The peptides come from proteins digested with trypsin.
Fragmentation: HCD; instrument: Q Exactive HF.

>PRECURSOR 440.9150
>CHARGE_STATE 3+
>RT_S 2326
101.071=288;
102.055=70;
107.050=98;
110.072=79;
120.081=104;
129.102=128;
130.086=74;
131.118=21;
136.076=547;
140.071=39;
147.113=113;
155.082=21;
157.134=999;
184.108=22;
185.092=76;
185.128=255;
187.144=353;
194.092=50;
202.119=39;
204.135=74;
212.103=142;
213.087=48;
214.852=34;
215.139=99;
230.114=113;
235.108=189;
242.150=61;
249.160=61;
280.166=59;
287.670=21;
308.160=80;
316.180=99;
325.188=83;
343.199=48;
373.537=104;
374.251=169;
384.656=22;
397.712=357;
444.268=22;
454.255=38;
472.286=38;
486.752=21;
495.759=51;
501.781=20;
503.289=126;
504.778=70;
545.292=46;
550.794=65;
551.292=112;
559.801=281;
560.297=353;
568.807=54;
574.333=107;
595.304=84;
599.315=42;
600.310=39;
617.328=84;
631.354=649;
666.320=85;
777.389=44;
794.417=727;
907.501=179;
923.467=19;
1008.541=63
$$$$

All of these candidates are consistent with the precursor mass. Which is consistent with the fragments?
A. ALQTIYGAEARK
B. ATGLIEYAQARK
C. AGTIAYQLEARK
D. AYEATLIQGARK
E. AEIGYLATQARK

A, ALQTIYGAEARK. Counting the matched b and y ions gives 15 for A, 4 for B, 7 for C, 4 for D and 2 for E.

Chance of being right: 99%
Identified fragments: y1 at 147.113; y3 at 374.251; y4 at 503.289; y5 at 574.333; y5++ at 287.670; y6 at 631.354; y6++ at 316.180; y7 at 794.417; y7++ at 397.712; y8 at 907.501; y8++ at 454.255; y9 at 1008.541; y9++ at 504.778; y10++ at 568.807; b2 at 185.128; y1-H2O at 129.102; y1-NH3 at 130.086; y7-NH3 at 777.389; y10-H2O++ at 559.801; y10-NH3++ at 560.297; a2 at 157.134; TI-CO internal at 187.144; QT-CO internal at 202.119; QT-H2O internal at 212.103; TI internal at 215.139; QT internal at 230.114; LQ internal at 242.150; LQT-H2O internal at 325.188; LQT internal at 343.199; Q immonium at 101.071; E immonium at 102.055; Y immonium at 136.076